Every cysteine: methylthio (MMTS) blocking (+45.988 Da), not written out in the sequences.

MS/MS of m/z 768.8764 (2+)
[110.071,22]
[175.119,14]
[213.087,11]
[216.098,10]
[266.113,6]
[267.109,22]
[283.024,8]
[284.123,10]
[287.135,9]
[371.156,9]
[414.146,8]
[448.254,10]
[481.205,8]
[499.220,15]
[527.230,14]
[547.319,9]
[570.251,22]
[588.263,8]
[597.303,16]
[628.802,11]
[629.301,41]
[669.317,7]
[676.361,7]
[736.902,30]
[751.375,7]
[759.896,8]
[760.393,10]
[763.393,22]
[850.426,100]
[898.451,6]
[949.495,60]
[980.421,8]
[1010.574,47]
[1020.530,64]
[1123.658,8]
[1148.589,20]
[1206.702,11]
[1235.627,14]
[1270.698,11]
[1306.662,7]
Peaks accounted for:
mz,ion
175.119,y1
213.087,b2-H2O
216.098,internal SQ
284.123,b3-H2O
287.135,internal ASQ
371.156,b4-H2O
448.254,y4
499.220,b5-H2O
547.319,y5
570.251,b6-H2O
588.263,b6
669.317,b7-H2O
676.361,y6
763.393,y7
850.426,y8
949.495,y9
1020.530,y10
1148.589,y11
1235.627,y12
1306.662,y13
Proposed sequence: ETASQAVSSEVSSVR (99%)
PTMs: none | Molecular formula: C61H105N19O27 | Matched intensity: 59% | Protein match: Protein phosphatase 4, regulatory subunit 2 (Ppp4r2, D4A8H5) | Measured neutral mass: 1535.738 Da

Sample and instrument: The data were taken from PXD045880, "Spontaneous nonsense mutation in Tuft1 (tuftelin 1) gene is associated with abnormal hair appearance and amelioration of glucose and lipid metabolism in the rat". Sample: Rattus norvegicus. Recorded for this sample: strain: BXH6 recombinant inbred; material: liver; genotype: wild type. The peptides come from proteins digested with trypsin. Which instrument and fragmentation? Orbitrap Exploris 480 and HCD.